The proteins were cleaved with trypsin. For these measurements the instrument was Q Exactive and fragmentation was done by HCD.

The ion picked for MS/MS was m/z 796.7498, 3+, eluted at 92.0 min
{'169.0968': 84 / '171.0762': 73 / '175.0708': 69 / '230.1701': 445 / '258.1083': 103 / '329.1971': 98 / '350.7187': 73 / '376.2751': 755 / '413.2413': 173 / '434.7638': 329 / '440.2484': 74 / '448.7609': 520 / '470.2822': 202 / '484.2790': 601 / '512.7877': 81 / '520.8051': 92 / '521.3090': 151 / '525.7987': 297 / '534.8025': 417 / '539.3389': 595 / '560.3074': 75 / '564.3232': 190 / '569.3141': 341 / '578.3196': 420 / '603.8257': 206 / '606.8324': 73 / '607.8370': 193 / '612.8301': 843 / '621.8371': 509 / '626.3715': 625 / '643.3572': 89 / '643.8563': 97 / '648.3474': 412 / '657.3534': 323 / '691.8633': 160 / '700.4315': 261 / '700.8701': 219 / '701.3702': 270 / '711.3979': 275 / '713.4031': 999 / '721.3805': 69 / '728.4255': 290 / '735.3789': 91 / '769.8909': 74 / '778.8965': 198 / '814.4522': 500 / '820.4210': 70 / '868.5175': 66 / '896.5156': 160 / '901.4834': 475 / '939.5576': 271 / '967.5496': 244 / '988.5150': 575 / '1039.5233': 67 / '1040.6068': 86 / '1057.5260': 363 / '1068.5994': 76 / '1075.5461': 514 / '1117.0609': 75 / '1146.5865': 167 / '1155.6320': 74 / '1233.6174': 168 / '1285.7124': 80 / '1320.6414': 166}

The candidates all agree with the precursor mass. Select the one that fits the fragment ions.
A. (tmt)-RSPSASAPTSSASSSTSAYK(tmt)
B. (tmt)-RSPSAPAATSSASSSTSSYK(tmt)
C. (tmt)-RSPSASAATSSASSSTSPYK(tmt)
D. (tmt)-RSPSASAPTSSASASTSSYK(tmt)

Answer B: (tmt)-RSPSAPAATSSASSSTSSYK(tmt). Matched b and y ion counts: 4 for A, 25 for B, 4 for C and 8 for D.

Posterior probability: 99%
Explained peaks: 713.4031 y4; 612.8301 b11-H2O^2; 376.2751 y1; 626.3715 y3; 484.2790 b8^2; 539.3389 y2; 988.5150 y7; 448.7609 b7^2; 1075.5461 y8; 621.8371 b11^2; 814.4522 y5; 901.4834 y6; 230.1701 whole tag; 578.3196 b10^2; 534.8025 b9^2; 648.3474 b12-H2O^2; 569.3141 b10-H2O^2; 657.3534 b12^2; 525.7987 b9-H2O^2; 728.4255 b5; 711.3979 b5-NH3; 939.5576 a8; 701.3702 b13^2 13C; 700.4315 a5; 967.5496 b8; 700.8701 b13^2; 778.8965 b15-H2O^2; 413.2413 b6^2; 1233.6174 y10; 1146.5865 y9; 1320.6414 y11; 896.5156 b7; 691.8633 b13-H2O^2; 329.1971 b4^2; 735.3789 b14-H2O^2; 1040.6068 a9; 169.0968 internal AP; 1068.5994 b9; 1155.6320 b10; 440.2484 b7-NH3^2; 175.0708 internal SS; 868.5175 a7